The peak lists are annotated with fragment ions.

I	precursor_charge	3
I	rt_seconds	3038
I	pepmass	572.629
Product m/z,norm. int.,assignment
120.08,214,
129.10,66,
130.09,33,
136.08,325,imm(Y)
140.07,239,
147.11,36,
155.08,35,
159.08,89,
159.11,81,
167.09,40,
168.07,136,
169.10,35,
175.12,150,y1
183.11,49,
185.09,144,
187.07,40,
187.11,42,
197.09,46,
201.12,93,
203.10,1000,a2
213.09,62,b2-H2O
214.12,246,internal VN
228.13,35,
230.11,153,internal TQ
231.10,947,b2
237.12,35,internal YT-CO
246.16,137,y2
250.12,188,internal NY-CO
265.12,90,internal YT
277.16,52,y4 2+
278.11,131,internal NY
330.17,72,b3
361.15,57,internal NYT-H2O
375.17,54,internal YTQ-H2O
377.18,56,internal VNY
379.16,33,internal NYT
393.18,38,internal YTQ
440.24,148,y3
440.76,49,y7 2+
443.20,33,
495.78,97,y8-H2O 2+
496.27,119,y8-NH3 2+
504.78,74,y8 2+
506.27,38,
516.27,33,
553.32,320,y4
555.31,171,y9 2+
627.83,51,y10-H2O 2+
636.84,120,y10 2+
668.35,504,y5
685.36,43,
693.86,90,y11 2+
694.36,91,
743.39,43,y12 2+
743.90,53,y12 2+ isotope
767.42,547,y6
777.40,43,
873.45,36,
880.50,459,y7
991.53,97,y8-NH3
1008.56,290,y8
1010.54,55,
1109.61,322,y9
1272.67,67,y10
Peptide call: TEVNYTQLVDLH[Carbamidomethyl]AR
Est. probability: 0.90
Modifications: carbamidomethylation on H12
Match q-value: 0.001
Source protein: Phospholipid hydroperoxide glutathione peroxidase GPX4 (GPX4, P36969)
Measured neutral mass: 1714.865 Da

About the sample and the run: The sample derives from Homo sapiens. The sample: strain: A375; material: cell lysate; genotype: overexpression of Flag-GPX4; extract: anti-Flag immunoprecipitation. The proteins had been digested by trypsin. Tandem mass spectra were obtained on LTQ Orbitrap by means of HCD fragmentation.